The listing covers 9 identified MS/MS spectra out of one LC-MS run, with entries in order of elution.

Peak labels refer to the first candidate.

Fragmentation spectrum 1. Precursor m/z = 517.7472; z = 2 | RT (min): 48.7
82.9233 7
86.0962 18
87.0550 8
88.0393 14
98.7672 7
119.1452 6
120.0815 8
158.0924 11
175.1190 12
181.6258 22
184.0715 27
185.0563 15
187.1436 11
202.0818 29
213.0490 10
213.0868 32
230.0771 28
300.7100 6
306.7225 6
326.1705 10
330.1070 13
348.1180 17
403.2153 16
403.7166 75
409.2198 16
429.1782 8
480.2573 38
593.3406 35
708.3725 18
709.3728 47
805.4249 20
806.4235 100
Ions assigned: 175.1190 is y1 +R; 409.2198 is y3 +SF; 480.2573 is y4 +A; 593.3406 is y5 +L; 708.3725 is y6 +D; 805.4249 is y7 +P; 403.2153 is y7++; 230.0771 is b2 +ND; 158.0924 is y1-NH3; 213.0490 is b2-NH3; 87.0550 is a1; 202.0818 is a2; 326.1705 is internal PDL; 86.0962 is L/I immonium; 88.0393 is D immonium; 120.0815 is F immonium
Best candidate: NDPDLASFR, probability 0.99
Modified residues: none
Neutral mass: 1033.480 Da

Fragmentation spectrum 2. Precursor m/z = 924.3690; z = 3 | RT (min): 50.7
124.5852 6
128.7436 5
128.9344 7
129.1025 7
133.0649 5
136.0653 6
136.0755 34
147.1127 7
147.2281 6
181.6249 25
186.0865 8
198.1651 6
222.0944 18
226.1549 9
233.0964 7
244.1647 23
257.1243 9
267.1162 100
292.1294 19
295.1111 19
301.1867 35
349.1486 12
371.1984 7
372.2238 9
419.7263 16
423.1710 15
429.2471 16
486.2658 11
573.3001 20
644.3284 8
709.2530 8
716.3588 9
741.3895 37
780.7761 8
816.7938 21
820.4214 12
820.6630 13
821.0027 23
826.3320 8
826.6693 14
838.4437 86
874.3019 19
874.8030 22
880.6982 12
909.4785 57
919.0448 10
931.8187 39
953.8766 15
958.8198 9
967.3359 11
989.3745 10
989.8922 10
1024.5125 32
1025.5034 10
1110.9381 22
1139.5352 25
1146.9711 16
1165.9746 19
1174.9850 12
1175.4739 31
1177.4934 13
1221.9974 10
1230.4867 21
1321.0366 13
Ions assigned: 147.1127 is y1 +K; 244.1647 is y2 +P; 301.1867 is y3 +G; 372.2238 is y4 +A; 429.2471 is y5 +G; 486.2658 is y6 +G; 573.3001 is y7 +S; 644.3284 is y8 +A; 741.3895 is y9 +P; 371.1984 is y9++; 838.4437 is y10 +P; 419.7263 is y10++; 909.4785 is y11 +A; 1024.5125 is y12 +D; 1139.5352 is y13 +D; 953.8766 is y22++; 1110.9381 is y26++; 1174.9850 is y28++ +GA; 826.3320 is y29+++ +Q; 295.1111 is b2 +MY; 423.1710 is b3 +Q; 129.1025 is y1-H2O; 226.1549 is y2-H2O; 820.4214 is y10-H2O; 1165.9746 is y28-H2O++; 1230.4867 is y29-NH3++; 267.1162 is a2; 186.0865 is internal QG; 257.1243 is internal QGA; 292.1294 is internal YQ; 349.1486 is internal YQG; 136.0755 is Y immonium; 826.6693 is y29+++ 13C
Best candidate: MYQGAGGEAGGPGASGMDDDAPPASGGAGPK + a calcium ion in place of two protons (+37.947 Da) (site open), probability 0.90
Neutral mass: 2770.085 Da

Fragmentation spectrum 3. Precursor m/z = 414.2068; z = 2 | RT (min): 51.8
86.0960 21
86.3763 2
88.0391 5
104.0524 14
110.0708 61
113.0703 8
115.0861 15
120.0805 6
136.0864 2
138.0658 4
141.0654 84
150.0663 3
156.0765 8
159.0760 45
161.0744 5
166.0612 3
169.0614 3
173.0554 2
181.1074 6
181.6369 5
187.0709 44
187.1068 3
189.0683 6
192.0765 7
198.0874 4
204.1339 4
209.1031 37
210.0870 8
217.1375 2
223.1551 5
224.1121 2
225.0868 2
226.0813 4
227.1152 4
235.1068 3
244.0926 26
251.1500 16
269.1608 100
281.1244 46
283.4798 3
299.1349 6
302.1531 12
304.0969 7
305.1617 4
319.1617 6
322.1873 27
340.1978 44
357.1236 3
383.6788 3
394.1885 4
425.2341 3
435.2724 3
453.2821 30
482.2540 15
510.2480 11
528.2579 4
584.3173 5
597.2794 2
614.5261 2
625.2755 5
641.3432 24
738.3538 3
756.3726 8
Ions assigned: 269.1608 is y2 +HL; 340.1978 is y3 +A; 453.2821 is y4 +I; 584.3173 is y5 +M; 641.3432 is y6 +G; 756.3726 is y7 +D; 187.0709 is b2 +AD; 244.0926 is b3 +G; 251.1500 is y2-H2O; 322.1873 is y3-H2O; 435.2724 is y4-H2O; 738.3538 is y7-H2O; 169.0614 is b2-H2O; 226.0813 is b3-H2O; 357.1236 is b4-H2O; 159.0760 is a2; 161.0744 is internal GM-CO; 173.0554 is internal DG; 181.1074 is internal AH-CO; 189.0683 is internal GM; 209.1031 is internal AH; 302.1531 is internal GMI; 304.0969 is internal DGM; 86.0960 is L/I immonium; 88.0391 is D immonium; 104.0524 is M immonium; 110.0708 is H immonium
Best candidate: ADGMIAHL, probability 0.99
Modified residues: none
Neutral mass: 826.399 Da

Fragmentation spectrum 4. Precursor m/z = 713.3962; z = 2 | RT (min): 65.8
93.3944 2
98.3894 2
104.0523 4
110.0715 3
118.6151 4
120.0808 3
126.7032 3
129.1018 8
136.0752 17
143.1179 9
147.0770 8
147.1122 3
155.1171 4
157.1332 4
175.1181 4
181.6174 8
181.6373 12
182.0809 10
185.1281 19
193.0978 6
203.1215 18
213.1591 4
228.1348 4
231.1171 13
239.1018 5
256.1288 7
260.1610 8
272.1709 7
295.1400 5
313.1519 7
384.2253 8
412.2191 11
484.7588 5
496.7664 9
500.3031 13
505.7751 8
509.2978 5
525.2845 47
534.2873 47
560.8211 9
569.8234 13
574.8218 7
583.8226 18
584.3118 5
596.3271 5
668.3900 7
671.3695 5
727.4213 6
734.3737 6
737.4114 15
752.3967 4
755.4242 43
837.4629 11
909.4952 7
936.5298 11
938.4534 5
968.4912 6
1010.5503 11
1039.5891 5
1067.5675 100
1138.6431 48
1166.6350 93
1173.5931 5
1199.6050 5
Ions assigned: 147.0770 is y2 +AG; 260.1610 is y3 +I; 671.3695 is y8; 231.1171 is b2 +VM; 500.3031 is b4 +LR; 668.3900 is b6 +PA; 755.4242 is b7 +S; 909.4952 is b9 +PG; 1010.5503 is b10 +T; 505.7751 is b10++; 1067.5675 is b11 +G; 534.2873 is b11++; 1166.6350 is b12 +V; 583.8226 is b12++; 737.4114 is b7-H2O; 496.7664 is b10-H2O++; 525.2845 is b11-H2O++; 574.8218 is b12-H2O++; 203.1215 is a2; 1138.6431 is a12; 157.1332 is internal IA-CO; 185.1281 is internal IA; 213.1591 is internal VI; 256.1288 is internal PAS; 313.1519 is internal ASPG; 412.2191 is internal PGTGV; 104.0523 is M immonium
Best candidate: VMLRPASPGTGVIAG, probability 0.99
Modified residues: none
Neutral mass: 1424.778 Da

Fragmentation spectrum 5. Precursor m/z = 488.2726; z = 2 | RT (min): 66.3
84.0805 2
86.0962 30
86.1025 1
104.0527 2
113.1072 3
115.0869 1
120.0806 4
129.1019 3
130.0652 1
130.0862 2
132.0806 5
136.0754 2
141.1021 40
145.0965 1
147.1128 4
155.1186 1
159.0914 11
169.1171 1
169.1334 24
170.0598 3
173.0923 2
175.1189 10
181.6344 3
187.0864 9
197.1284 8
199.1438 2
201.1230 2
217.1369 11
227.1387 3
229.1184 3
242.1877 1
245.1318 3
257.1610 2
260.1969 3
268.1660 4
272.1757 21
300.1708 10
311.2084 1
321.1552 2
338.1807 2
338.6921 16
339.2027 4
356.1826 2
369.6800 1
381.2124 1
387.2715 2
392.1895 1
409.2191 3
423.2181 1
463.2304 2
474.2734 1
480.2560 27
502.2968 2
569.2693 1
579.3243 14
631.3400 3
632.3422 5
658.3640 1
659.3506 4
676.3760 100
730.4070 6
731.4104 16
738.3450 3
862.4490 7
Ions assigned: 175.1189 is y1 +R; 338.1807 is y2 +Y; 409.2191 is y3 +A; 480.2560 is y4 +A; 579.3243 is y5 +V; 676.3760 is y6 +P; 338.6921 is y6++; 862.4490 is y7 +W; 300.1708 is b2 +IW; 321.1552 is y2-NH3; 392.1895 is y3-NH3; 463.2304 is y4-NH3; 659.3506 is y6-NH3; 423.2181 is y7-NH3++; 272.1757 is a2; 169.1334 is internal PV-CO; 197.1284 is internal PV; 268.1660 is internal PVA; 339.2027 is internal PVAA; 86.0962 is L/I immonium; 136.0754 is Y immonium; 159.0914 is W immonium
Best candidate: IWPVAAYR, probability 0.99
Modified residues: none
Neutral mass: 974.531 Da

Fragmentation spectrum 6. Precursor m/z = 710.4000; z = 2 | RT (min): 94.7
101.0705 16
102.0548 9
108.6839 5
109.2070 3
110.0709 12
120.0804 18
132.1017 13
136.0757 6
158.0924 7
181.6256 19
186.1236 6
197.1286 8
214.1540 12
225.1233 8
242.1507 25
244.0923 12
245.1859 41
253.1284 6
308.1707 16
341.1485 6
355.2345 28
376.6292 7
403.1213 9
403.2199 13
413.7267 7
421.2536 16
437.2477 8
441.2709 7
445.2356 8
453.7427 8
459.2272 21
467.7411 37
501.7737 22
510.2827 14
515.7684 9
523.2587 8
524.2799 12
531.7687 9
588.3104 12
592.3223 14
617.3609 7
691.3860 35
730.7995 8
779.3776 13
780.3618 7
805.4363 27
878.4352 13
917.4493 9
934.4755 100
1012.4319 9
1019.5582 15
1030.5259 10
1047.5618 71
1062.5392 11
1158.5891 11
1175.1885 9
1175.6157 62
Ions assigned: 132.1017 is y1 +L; 245.1859 is y2 +L; 308.1707 is b3 +IGH; 421.2536 is b4 +L; 592.3223 is b6 +GN; 691.3860 is b7 +V; 805.4363 is b8 +N; 403.2199 is b8++; 934.4755 is b9 +E; 467.7411 is b9++; 1047.5618 is b10 +L; 524.2799 is b10++; 1175.6157 is b11 +Q; 588.3104 is b11++; 355.2345 is y3-H2O; 917.4493 is b9-NH3; 459.2272 is b9-NH3++; 1030.5259 is b10-NH3; 515.7684 is b10-NH3++; 1158.5891 is b11-NH3; 1019.5582 is a10; 214.1540 is internal LQ-CO; 242.1507 is internal LQ; 244.0923 is internal NE; 101.0705 is Q immonium; 102.0548 is E immonium; 110.0709 is H immonium
Best candidate: IGHLGNVNELQLL, probability 0.99
Modified residues: none
Neutral mass: 1418.785 Da

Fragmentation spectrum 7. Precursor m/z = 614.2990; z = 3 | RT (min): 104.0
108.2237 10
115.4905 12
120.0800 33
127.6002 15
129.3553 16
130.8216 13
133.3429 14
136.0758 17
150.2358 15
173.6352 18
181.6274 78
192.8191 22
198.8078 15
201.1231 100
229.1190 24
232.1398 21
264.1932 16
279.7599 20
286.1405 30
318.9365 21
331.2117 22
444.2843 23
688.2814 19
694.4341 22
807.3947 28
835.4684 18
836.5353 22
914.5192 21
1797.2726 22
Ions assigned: 232.1398 is y2 +GR; 331.2117 is y3 +V; 444.2843 is y4 +L; 694.4341 is y6 +LH; 914.5192 is y8 +GY; 229.1190 is b2 +DI; 286.1405 is b3 +G; 201.1231 is a2; 120.0800 is F immonium; 136.0758 is Y immonium
Best candidate: DIGYFDTDGYLHLVGR, probability 0.90
Modified residues: none
Neutral mass: 1839.875 Da

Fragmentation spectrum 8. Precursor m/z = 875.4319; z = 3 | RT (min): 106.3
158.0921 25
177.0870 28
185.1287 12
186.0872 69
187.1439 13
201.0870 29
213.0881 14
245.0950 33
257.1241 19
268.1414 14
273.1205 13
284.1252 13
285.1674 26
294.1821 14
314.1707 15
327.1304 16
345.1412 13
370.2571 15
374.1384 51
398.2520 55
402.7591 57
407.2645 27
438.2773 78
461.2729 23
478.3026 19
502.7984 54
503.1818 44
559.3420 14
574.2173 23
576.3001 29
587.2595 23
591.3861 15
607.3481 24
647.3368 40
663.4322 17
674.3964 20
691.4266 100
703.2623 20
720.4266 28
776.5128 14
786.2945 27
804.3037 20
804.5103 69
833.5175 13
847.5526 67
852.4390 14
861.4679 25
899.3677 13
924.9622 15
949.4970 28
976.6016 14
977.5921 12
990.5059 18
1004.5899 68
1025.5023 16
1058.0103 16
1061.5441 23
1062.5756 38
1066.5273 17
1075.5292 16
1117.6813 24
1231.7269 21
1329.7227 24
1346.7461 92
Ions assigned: 177.0870 is y2 +AS; 576.3001 is y6; 285.1674 is b2 +QR; 398.2520 is b3 +I; 691.4266 is b6 +PPV; 804.5103 is b7 +L; 402.7591 is b7++; 438.2773 is b8++ +A; 1004.5899 is b9 +E; 502.7984 is b9++; 1117.6813 is b10 +L; 559.3420 is b10++; 1231.7269 is b11 +N; 1346.7461 is b12 +D; 924.9622 is b16++; 1075.5292 is b19++ +AET; 273.1205 is y3-H2O; 345.1412 is y4-NH3; 268.1414 is b2-NH3; 674.3964 is b6-NH3; 1329.7227 is b12-NH3; 1066.5273 is b19-H2O++; 370.2571 is a3; 663.4322 is a6; 776.5128 is a7; 976.6016 is a9; 158.0921 is internal AN-CO; 185.1287 is internal LA; 186.0872 is internal AN; 201.0870 is internal AE; 213.0881 is internal DP; 245.0950 is internal PM[Oxidation]; 257.1241 is internal ANA; 294.1821 is internal PPV; 314.1707 is internal LAE; 327.1304 is internal NDP; 374.1384 is internal PM[Oxidation]E; 407.2645 is internal IPPV; 478.3026 is internal PPVLA; 503.1818 is internal PM[Oxidation]EE; 574.2173 is internal PM[Oxidation]EEA; 607.3481 is internal PPVLAE; 703.2623 is internal PM[Oxidation]EEAE
Best candidate: QRIPPVLAELNDPM[Oxidation]EEAETIANAS, probability 0.99
Modified residues: oxidation on M14
Neutral mass: 2623.274 Da

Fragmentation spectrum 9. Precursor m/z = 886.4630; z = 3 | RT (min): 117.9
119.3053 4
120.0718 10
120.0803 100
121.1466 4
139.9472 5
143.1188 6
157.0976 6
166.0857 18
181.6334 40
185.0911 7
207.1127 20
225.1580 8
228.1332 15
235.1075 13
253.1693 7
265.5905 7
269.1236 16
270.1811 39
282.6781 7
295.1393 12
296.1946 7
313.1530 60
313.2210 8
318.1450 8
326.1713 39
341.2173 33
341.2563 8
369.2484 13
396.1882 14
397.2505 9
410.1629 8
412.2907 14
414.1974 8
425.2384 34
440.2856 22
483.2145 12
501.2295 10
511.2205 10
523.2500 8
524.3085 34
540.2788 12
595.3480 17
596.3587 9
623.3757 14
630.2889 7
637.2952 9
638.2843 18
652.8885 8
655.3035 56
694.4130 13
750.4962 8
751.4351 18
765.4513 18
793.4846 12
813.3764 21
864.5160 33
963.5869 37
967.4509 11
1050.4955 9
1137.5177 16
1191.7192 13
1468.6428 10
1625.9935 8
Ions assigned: 166.0857 is y1 +F; 313.1530 is y2 +F; 501.2295 is y4 +TS; 813.3764 is y7 +PSQ; 157.0976 is b2 +VG; 270.1811 is b3 +L; 369.2484 is b4 +V; 440.2856 is b5 +A; 765.4513 is b8 +PID; 864.5160 is b9 +V; 963.5869 is b10 +V; 341.2563 is a4; 412.2907 is a5; 269.1236 is internal PGN; 326.1713 is internal PID; 341.2173 is internal GLVA; 414.1974 is internal PSQT; 425.2384 is internal PIDV; 524.3085 is internal PIDVV; 540.2788 is internal PGNTGL; 623.3757 is internal PIDVVV; 120.0803 is F immonium
Best candidate: VGLVAPIDVVVQPGNTGLDPSQTSFF, probability 0.90
Modified residues: none
Neutral mass: 2656.367 Da

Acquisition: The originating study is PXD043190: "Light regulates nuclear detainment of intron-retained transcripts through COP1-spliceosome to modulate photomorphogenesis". The specimen is from Arabidopsis thaliana. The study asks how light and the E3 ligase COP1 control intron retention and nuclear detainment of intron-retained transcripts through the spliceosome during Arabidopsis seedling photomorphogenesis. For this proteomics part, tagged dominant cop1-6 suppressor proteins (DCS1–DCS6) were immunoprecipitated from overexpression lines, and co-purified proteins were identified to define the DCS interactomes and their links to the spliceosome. Recorded for this sample: genotype: DCS2 overexpression (YFP tag); treatment: immunoprecipitation bait DCS2 (YFP tag). The protein sample was treated with trypsin for digestion. Fragment spectra were generated by HCD and measured on Orbitrap Fusion.